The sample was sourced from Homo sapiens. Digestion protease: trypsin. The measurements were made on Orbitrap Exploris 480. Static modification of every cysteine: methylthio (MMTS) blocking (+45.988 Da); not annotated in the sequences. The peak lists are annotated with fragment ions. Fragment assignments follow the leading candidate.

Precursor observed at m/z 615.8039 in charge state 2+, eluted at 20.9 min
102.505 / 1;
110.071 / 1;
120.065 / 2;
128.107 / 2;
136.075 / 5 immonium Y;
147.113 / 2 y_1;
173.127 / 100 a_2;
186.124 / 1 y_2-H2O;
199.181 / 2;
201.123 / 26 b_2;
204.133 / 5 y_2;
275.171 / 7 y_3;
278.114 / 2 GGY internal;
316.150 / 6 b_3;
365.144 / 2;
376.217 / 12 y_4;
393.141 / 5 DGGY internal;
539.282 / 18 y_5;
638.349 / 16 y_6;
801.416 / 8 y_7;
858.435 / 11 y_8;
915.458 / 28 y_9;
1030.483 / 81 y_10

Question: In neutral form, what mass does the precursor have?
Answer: The expression (m/z − 1.00728) × 2 evaluates to 1229.593 Da.

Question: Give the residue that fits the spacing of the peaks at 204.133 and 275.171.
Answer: Observed 71.038, residue mass 71.037, matched to alanine (A).

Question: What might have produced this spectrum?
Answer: SLDGGYVYTAGK [near certain, 99%]

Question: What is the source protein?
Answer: Lactotransferrin (LTF, P02788), residues 412 to 423.

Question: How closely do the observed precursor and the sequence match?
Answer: The calculated m/z comes out at 615.8037, for an error of +0.3 ppm.

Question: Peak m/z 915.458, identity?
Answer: What appears at m/z 915.458 is y_9, namely the last 9 residues (GGYVYTAGK), charge 1+.